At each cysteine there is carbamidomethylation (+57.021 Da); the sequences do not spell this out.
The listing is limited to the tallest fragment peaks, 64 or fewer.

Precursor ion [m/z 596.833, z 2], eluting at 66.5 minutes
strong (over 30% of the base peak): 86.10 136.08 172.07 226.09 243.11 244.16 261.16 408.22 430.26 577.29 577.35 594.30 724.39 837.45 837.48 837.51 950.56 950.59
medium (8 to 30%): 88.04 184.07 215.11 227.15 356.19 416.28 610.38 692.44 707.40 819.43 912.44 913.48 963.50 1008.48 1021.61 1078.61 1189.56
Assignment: NGAILFFWPK
Match probability: 99%
Competing matches: -
Mods: none
Molecular formula: C61H85N13O12
Bond coverage: 6 of 9
Protein match: Alkyl hydroperoxide reductase C (ahpC, P21762)
Position in protein: 34-43
Organism: Helicobacter pylori
Observed mass: 1191.651 Da
Residues the ladder does not order: F6-W8, P9-K10
Labelled peaks:
mz,ion
244.16,y2
724.39,y5
837.48,y6
950.56,y7
1021.61,y8
1078.61,y9
172.07,b2
243.11,b3
356.19,b4
226.09,b3-17
261.16,internal LF
86.10,L/I immonium

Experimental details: The sample: organism: Helicobacter pylori. Digest: trypsin.